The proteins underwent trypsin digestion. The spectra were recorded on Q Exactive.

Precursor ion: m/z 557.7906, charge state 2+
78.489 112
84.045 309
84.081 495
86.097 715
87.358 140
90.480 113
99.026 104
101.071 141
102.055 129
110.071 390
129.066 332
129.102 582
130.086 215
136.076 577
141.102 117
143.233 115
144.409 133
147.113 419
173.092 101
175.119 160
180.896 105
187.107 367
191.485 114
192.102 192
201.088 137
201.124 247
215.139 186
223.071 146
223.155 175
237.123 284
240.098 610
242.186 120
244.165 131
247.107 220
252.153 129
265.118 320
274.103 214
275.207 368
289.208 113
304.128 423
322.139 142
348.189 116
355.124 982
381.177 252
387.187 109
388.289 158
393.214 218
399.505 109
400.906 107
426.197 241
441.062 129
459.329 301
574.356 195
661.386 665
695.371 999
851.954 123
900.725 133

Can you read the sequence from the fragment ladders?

The neutral mass calculated from the precursor m/z 557.7906 and charge 2+ is 1113.567 Da.

y series | from C-terminus | start H2O + H+ (19.018):
y1 147.113: +128.095 = K
y2 275.207: +128.094 = K
y3 388.289: +113.082 = L/I
y4 459.329: +71.040 = A
y5 574.356: +115.027 = D
y6 661.386: +87.030 = S
The gap from the last y ion to the whole peptide (MH+) is 453.19, which corresponds to unidentified residues

Reading from the N-terminal end, the b series starts at a proton (1.007):
b(n) 240.098: +239.091 = unidentified residues
b(n) 355.124: +115.026 = D

The complement of y 661.386 lies 99.07 from b 355.124: V

So far the sequence reads [gap 239.091]DVSDALKK, with masses in place of the unread parts. Mass does not tell L from I, so L stands for either.

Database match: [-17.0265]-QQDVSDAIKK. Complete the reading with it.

[-17.0265]-QQ weighs 239.091, for the gap of 239.091.
The whole peptide comes to 1113.567 Da, against 1113.567 measured.

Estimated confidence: 0.99
Peak labels: 147.113 y1, 275.207 y2, 388.289 y3, 459.329 y4, 574.356 y5, 661.386 y6, 240.098 b2, 355.124 b3, 129.102 y1-H2O, 130.086 y1-NH3, 223.071 b2-NH3, 84.045 a1, 274.103 internal SDA, 387.187 internal SDAI, 84.081 K-NH3 immonium, 86.097 L/I immonium, 101.071 Q immonium